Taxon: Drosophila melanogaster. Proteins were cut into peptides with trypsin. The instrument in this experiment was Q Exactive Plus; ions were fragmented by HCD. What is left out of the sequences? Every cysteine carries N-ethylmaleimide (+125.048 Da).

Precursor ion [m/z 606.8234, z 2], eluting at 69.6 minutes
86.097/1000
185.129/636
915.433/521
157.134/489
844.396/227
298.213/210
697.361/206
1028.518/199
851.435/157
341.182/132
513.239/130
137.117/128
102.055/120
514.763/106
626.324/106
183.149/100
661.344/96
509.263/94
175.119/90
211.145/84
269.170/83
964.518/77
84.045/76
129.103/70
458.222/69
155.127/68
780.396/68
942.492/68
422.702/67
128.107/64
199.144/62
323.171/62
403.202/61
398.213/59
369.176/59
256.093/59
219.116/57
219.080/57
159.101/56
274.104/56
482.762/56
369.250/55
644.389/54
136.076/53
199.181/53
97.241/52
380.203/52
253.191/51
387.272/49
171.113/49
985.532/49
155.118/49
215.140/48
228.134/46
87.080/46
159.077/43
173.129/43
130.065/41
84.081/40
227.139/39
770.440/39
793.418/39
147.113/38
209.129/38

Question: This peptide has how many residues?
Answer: Residues: 11.

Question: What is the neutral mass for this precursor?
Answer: The neutral mass is 1211.632 Da, from (m/z − 1.00728) × 2.

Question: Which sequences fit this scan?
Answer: ALIAM[Oxidation]ALDENK[Label:13C(6)15N(2)] (confidence 0.99)

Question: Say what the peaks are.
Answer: 84.045 (imm. E-H2O) | 86.097 (imm. L/I) | 102.055 (imm. E) | 137.117 (y1-H2O) | 155.127 (y1) | 157.134 (a2) | 185.129 (b2) | 219.080 (internal AM[Oxidation]) | 269.170 (y2) | 298.213 (b3) | 369.250 (b4) | 380.203 (y3-H2O) | 398.213 (y3) | 403.202 (internal IAM[Oxidation]A) | 422.702 (y7++) | 458.222 (y8++) | 482.762 (y9-CH4SO++) | 513.239 (y4) | 514.763 (y9++) | 626.324 (y5) | 697.361 (y6) | 780.396 (y7-CH4SO) | 844.396 (y7) | 851.435 (y8-CH4SO) | 915.433 (y8) | 964.518 (y9-CH4SO) | 1028.518 (y9)